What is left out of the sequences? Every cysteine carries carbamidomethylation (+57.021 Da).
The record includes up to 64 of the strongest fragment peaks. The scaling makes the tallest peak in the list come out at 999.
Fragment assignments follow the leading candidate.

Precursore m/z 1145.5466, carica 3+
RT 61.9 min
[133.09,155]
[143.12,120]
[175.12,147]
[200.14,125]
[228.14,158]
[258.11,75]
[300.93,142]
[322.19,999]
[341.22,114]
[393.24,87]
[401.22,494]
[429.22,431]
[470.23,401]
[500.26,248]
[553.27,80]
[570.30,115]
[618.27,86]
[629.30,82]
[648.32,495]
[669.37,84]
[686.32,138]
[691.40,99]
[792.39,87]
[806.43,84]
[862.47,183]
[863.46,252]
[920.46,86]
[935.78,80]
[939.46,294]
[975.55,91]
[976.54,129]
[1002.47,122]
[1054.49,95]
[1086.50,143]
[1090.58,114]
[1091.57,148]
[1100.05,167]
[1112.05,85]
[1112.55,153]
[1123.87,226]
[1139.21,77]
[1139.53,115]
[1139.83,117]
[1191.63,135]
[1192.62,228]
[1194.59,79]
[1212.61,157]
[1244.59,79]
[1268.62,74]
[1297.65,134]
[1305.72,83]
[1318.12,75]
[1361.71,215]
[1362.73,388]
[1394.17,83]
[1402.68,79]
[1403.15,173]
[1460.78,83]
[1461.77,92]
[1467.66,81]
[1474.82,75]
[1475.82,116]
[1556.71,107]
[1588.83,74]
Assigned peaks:
* 175.12 = y1
* 322.19 = y2
* 648.32 = y6
* 939.46 = y9
* 470.23 = y9++
* 1054.49 = y10
* 1268.62 = y12
* 1086.50 = y20++
* 1394.17 = b26++
* 429.22 = b4-H2O
* 500.26 = b5-H2O
* 629.30 = b6-H2O
* 686.32 = b7-H2O
* 1139.53 = p-H2O+++
* 258.11 = int(AEG)
Matches:
1) EFGIAEGLMTTIHAYTGDQMTLDGPHPGGDFR [60%]
2) something unlisted [40%]
Neutral mass: 3433.618 Da

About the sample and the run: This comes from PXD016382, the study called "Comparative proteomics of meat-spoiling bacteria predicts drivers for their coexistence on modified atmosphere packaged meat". Experimental condition: material: bacterial cells; medium: meat simulation medium; time: exponential growth phase. Proteolysis was carried out with trypsin. How were the spectra acquired? On Q Exactive HF-X, using HCD.